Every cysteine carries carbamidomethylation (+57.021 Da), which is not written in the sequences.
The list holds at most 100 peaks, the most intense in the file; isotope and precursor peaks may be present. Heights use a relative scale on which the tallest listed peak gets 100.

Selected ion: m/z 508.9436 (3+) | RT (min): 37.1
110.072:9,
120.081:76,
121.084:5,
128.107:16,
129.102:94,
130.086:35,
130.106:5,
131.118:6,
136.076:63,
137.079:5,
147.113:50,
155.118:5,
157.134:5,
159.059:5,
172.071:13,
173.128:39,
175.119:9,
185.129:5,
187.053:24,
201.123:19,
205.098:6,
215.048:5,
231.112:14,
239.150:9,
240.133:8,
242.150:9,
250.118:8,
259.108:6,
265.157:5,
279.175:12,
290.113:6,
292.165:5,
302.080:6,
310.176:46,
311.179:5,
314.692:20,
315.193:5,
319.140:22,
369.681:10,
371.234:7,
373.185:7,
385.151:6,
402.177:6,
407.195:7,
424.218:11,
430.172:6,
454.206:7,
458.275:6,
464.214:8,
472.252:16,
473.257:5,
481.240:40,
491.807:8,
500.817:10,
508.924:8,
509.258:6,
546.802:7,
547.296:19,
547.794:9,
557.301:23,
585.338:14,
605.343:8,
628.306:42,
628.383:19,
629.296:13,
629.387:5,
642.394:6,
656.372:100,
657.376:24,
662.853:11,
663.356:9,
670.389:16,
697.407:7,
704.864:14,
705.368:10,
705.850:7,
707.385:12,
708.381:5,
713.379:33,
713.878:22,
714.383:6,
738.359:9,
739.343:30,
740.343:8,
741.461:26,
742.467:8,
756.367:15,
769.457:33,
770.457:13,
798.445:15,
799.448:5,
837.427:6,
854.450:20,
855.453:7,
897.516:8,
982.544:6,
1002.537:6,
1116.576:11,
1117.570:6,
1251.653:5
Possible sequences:
#1 VTDRLAIQFGNYK: 99%
PTMs: none
Formula: C69H109N19O20
Calculated mass: 1523.8096 Da
Precursor error: -0.4 ppm
Bonds covered: 12 of 12
Protein match: Biglycan (BGN, P21810)
Location: 355-367
Precursor neutral mass: 1523.809 Da
Identified fragments: 656.37 is b(6) | 129.10 is y(1)-H2O | 120.08 is immonium F | 136.08 is immonium Y | 147.11 is y(1) | 310.18 is y(2) | 628.31 is y(5) | 481.24 is y(4) | 173.13 is a(2) | 130.09 is y(1)-NH3 | 769.46 is b(7) | 713.38 is y(12)^2 | 739.34 is y(6)-NH3 | 741.46 is a(7) | 657.38 is b(6) 13C | 319.14 is int(FGN) | 713.88 is y(12)^2 13C | 201.12 is b(2) | 472.25 is b(4) | 756.37 is y(6) | 704.86 is y(12)-NH3^2 | 585.34 is b(5) | 770.46 is b(7) 13C | 172.07 is int(GN) | 662.85 is y(11)^2 | 424.22 is y(3) | 705.37 is y(12)-NH3^2 13C | 242.15 is int(IQ) | 663.36 is y(11)^2 13C | 740.34 is y(6)-NH3 13C | 464.21 is y(4)-NH3 | 897.52 is b(8) | 605.34 is y(10)^2 | 742.47 is a(7) 13C | 373.19 is int(TDR) | 407.20 is y(3)-NH3 | 714.38 is y(12)^2 13C2 | 205.10 is int(FG) | 121.08 is immonium F 13C | 292.17 is y(2)-H2O | 157.13 is int(LA-CO) | 473.26 is b(4) 13C | 137.08 is immonium Y 13C | 185.13 is int(LA) | 311.18 is y(2) 13C | 130.11 is y(1)-H2O 13C

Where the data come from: The sample was prepared from Homo sapiens. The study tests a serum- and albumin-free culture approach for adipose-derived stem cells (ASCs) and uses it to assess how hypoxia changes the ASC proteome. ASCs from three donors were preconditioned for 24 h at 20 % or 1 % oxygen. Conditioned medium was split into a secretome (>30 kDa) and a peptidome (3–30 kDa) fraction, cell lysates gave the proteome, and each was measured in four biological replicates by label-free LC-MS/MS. Method used for fragmentation: HCD.